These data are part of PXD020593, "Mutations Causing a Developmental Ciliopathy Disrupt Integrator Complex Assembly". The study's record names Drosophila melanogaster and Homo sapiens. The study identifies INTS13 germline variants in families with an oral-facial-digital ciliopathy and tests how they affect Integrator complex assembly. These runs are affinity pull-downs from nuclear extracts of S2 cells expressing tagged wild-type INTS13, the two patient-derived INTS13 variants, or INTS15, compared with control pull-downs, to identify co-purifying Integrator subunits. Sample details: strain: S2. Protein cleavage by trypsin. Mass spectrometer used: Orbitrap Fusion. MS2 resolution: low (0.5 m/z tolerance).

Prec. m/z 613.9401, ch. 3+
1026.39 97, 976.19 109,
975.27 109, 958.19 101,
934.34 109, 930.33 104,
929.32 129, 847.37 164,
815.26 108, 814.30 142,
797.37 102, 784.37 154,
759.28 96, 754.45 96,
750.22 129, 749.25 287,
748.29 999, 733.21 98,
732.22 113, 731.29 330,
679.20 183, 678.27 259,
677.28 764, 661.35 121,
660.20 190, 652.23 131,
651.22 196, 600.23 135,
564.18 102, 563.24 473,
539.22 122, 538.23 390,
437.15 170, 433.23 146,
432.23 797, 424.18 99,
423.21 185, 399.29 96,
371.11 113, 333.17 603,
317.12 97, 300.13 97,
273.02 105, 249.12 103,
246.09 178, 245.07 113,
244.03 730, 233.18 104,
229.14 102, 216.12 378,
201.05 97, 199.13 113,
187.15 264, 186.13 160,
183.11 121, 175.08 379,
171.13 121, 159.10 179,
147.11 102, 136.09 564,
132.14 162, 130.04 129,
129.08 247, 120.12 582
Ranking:
- GWFDNGGGDSVANMVSAR (near certain)
Mods: none
Theoretical neutral mass: 1838.8006 Da
Mass error: -1.2 ppm
Cleavages seen: 10 of 17
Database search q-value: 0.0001
From protein: Replication protein A 70 kDa DNA-binding subunit (RPA1, Q24492)
Protein positions: 398-415
Precursor neutral mass: 1838.798 Da
Stretches of unproven order: G1-W2, F3-D9
Assignments:
imm F	120.12
imm W	159.10
y1	175.08
a2	216.12
b2	244.03
y2	246.09
y3	333.17
y4	432.23
y4 13C	433.23
y5	563.24
y5 13C	564.18
b6-NH3 or y6-NH3	660.20
y6	677.28
y6 13C	678.27
y7-NH3	731.29
y7-NH3 13C	732.22
y7	748.29
y7 13C	749.25
b15++	754.45
y8	847.37
y9	934.34
b10-H2O	975.27